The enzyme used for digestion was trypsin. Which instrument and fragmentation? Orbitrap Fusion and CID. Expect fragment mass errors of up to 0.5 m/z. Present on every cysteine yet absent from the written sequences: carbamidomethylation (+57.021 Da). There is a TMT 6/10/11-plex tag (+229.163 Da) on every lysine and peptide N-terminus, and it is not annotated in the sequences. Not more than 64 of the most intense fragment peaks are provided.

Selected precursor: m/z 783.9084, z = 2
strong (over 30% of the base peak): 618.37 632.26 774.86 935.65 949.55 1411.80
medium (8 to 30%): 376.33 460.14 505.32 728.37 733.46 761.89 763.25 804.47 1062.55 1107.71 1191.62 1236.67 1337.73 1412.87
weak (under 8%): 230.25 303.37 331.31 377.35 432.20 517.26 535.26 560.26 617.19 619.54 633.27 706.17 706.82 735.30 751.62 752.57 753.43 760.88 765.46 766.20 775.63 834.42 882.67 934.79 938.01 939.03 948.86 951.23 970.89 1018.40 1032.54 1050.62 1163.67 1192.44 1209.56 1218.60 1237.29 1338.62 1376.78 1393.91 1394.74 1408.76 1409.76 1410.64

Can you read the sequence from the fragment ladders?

From precursor m/z 783.9084 and charge 2+, the neutral mass comes to 1565.802 Da.

The y series is read from the C-terminus and starts from water plus a proton (19.018):
y1 376.33: +357.31 = K(+229.16)
y2 505.32: +128.99 = E
y3 618.37: +113.05 = L/I
y4 733.46: +115.09 = D
y5 804.47: +71.01 = A
y6 935.65: +131.18 = M
y7 1050.62: +114.97 = D
y8 1107.71: +57.09 = G
y9 1236.67: +128.96 = E
Intact peptide (MH+) less the final y ion: 330.14 = T with the terminal +229.16

Start at 1.007 (a proton) and follow the b series from the N-terminus:
b1 331.31: +330.30 = T with the terminal +229.16
b2 460.14: +128.83 = E
b3 517.26: +57.12 = G
b4 632.26: +115.00 = D
b5 763.25: +130.99 = M
b6 834.42: +71.17 = A
b7 949.55: +115.13 = D
b8 1062.55: +113.00 = L/I
b9 1191.62: +129.07 = E
What is left from the last b ion to MH+ less water: 357.18 = K(+229.16)

The match is TEGDMADLEK (calculated mass 1565.801 Da). Caveat: nothing in these steps tells L from I.

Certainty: 0.99
Annotated peaks:
- a1, 303.37
- b1, 331.31
- y1, 376.33
- y1 isotope, 377.35
- b2, 460.14
- y2, 505.32
- b3, 517.26
- y3, 618.37
- y3 isotope, 619.54
- b4, 632.26
- b4 isotope, 633.27
- y4, 733.46
- b5, 763.25
- p-H2O++, 774.86
- y5, 804.47
- b6, 834.42
- y6, 935.65
- b7, 949.55
- y7-H2O, 1032.54
- y7, 1050.62
- b8, 1062.55
- y8, 1107.71
- a9, 1163.67
- b9, 1191.62
- b9 isotope, 1192.44
- y9-H2O, 1218.60
- y9, 1236.67